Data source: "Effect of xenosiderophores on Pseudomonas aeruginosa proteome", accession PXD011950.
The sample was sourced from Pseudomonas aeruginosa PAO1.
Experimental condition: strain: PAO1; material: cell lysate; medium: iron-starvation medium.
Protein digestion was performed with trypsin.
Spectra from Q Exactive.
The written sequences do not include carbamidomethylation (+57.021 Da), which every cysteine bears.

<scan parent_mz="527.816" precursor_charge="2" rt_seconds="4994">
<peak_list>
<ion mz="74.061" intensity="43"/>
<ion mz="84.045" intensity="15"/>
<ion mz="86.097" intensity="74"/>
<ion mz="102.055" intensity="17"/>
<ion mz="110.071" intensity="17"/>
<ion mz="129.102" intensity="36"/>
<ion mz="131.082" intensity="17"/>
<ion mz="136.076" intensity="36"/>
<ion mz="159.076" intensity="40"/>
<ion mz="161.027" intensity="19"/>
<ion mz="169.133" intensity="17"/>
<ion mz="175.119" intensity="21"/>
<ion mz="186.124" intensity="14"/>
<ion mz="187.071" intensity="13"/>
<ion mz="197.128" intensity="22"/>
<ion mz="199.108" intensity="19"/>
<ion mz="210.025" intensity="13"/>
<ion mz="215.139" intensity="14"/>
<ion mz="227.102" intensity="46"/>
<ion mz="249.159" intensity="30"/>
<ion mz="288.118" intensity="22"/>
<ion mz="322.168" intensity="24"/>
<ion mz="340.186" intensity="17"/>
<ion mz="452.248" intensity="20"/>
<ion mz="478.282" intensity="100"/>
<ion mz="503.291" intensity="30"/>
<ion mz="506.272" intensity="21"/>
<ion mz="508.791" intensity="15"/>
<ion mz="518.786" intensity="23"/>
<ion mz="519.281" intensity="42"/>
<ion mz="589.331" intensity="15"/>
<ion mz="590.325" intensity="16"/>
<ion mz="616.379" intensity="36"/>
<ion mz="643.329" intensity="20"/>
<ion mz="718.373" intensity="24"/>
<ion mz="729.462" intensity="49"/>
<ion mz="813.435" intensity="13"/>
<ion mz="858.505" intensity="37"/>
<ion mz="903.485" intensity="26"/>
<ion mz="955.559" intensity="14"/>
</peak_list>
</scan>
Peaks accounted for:
175.119	y1
503.291	y4
616.379	y5
729.462	y6
858.505	y7
955.559	y8
478.282	y8^2+
197.128	b2
169.133	a2
340.186	PEL internal
74.061	imm T
84.045	imm E-18
86.097	imm L/I
102.055	imm E
Candidate: VPELLTQVR, probability 99%
Mods: none
Theoretical neutral mass: 1053.6182 Da
Bonds covered: 6 of 8
Protein match: Chemotaxis protein CheA (chpA, Q9I696)
Residues: 471-479
Neutral mass: 1053.617 Da
Probable second peptide in the scan: TGELYIGKEEATLR (3+, m/z 527.28): b2 159.076, b3 288.118, y5 589.331, y6 718.373, y8 903.485